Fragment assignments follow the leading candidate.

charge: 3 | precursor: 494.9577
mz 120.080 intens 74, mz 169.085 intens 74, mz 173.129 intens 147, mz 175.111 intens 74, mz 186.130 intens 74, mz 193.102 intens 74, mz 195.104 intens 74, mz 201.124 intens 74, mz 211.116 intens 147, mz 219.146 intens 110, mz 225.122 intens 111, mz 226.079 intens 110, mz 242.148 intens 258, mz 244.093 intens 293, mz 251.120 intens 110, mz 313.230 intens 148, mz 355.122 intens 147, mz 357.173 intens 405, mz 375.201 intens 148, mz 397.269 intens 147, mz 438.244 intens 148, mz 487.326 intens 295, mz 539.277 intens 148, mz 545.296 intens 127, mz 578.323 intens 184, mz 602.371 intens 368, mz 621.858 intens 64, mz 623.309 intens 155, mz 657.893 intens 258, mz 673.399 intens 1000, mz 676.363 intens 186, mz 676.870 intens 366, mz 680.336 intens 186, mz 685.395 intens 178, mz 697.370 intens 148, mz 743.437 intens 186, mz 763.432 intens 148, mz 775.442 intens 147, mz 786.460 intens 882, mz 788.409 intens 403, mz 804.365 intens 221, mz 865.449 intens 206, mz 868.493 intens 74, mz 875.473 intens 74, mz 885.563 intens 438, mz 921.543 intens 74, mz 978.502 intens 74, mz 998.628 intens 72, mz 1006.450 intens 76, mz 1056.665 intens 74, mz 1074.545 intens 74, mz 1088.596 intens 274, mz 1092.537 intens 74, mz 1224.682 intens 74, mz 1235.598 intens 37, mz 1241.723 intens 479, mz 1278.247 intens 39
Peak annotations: b2-NH3+ (225.122), b2+ (242.148), internal DAG (244.093), b3+ (357.173), y4+ (487.326), y5+ (602.371), y6+ (673.399), y13-NH3++ (676.870), y13++ (685.395), y8+ (885.563), y9+ (998.628), y12-NH3+ (1224.682), y12+ (1241.723)
Matches:
1. IQDAGLVLADALRK | very strong, 99%
Calculated monoisotopic mass: 1481.8566 Da
Backbone bonds with an ion: 8 of 13
Observed mass: 1481.851 Da
Order not fixed by the main ion series: A4-G5, V7-L8, A11-K14

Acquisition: Enzyme used for proteolysis: trypsin.